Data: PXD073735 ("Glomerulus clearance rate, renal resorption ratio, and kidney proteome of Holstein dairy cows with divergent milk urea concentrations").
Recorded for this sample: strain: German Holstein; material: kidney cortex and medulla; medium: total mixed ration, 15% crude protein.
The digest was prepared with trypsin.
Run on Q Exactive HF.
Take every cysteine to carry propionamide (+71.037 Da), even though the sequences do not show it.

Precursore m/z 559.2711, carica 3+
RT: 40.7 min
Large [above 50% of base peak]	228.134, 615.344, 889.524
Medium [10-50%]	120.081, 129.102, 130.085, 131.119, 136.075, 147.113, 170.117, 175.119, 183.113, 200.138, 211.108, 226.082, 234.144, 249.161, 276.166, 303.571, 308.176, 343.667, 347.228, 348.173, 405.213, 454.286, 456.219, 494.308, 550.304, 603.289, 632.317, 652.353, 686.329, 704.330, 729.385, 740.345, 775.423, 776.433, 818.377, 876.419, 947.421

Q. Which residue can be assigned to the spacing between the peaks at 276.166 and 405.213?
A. Gap: 129.047 | Match: glutamate (E) | Residue mass: 129.043

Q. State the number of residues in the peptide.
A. Length: 14 residues.

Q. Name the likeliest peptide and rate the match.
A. RSPDFTNENPLETR (99%)

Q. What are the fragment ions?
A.
  120.081 F immonium
  175.119 y1+
  276.166 y2+
  308.176 y5++
  343.667 b6-H2O++
  405.213 y3+
  456.219 b4+
  603.289 b5+
  615.344 y5+
  686.329 b6-H2O+
  704.330 b6+
  729.385 y6+
  818.377 b7+
  947.421 b8+